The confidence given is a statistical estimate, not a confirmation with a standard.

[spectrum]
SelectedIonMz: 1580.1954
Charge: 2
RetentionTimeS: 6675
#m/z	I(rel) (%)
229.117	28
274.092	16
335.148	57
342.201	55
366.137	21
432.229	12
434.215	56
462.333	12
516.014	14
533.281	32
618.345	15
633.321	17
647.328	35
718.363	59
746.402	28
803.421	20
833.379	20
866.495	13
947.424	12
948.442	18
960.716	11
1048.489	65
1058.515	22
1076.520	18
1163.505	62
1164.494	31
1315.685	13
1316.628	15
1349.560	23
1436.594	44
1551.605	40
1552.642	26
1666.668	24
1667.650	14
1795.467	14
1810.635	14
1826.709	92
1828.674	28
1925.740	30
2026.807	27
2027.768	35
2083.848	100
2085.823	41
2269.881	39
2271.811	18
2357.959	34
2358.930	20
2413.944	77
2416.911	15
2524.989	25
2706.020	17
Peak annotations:
335.148  y2
434.215  y3
533.281  y4
647.328  y5
718.363  y6
833.379  y7
947.424  y8
1048.489  y9
1163.505  y10
1349.560  y11
1436.594  y12
1666.668  y14
1826.709  y15
1925.740  y16
2026.807  y17
2083.848  y18
2269.881  y19
2413.944  y21
229.117  b2
342.201  b3
618.345  b5
746.402  b6
803.421  b7
1076.520  b9
2524.989  y22-NH3
1058.515  b9-H2O
1316.628  b12-NH3
Peptide call: VEILYQGSWGTVC[Carbamidomethyl]DDSWDTNDANVVC[Carbamidomethyl]R (prob. 0.99)
PTMs: carbamidomethylation on C13 and carbamidomethylation on C26
Formula: C134H199N37O48S2
Theoretical neutral mass: 3158.3710 Da
Share of listed intensity explained: 69%
Cleavages seen: 22 of 26
Protein: Scavenger receptor cysteine-rich domain-containing protein DMBT1 (Dmbt1, Q60997)
Location: 337-363
Stretches of unproven order: V1-E2, L4-Y5, C26-R27

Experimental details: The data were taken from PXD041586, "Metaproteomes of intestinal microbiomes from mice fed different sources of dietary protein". Proteins were digested with trypsin. These are HCD spectra acquired on Q Exactive HF.